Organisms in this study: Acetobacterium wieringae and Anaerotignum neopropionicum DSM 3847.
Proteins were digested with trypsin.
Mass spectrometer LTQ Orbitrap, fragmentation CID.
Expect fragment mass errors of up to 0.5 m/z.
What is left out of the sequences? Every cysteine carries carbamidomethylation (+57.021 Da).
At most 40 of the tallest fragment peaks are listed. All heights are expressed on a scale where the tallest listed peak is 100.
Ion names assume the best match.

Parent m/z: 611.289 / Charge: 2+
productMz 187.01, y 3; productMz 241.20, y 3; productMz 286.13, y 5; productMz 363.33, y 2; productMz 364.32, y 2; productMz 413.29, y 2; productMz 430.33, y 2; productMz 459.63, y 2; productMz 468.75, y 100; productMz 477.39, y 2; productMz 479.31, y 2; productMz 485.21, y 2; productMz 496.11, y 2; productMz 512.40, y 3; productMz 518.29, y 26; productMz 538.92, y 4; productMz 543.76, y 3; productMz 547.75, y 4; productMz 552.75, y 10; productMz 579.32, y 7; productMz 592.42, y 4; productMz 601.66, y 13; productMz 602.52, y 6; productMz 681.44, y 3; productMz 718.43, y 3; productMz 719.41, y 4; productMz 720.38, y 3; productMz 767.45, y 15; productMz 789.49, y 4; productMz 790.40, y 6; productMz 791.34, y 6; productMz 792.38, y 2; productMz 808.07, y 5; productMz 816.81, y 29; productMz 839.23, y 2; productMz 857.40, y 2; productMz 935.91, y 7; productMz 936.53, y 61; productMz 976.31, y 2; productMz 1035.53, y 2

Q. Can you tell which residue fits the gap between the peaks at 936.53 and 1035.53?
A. Taking the difference yields 99.00, in agreement with valine (V), residue mass 99.07.

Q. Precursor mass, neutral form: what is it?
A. Neutral mass = 2 × (m/z − 1.00728) = 1220.563 Da.

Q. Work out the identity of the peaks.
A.
  592.42 y(5)
  936.53 y(8)
  468.75 y(8)²⁺
  1035.53 y(9)
  187.01 b(2)
  286.13 b(3)
  518.29 y(4)-NH3 or y(9)²⁺

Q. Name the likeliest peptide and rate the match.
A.
1. SVVPCSGLCSR (99%)

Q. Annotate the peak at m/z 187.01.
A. Peak at m/z 187.01, assigned b(2): the first 2 residues (SV), charge 1+.

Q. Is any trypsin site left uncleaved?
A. The peptide contains none.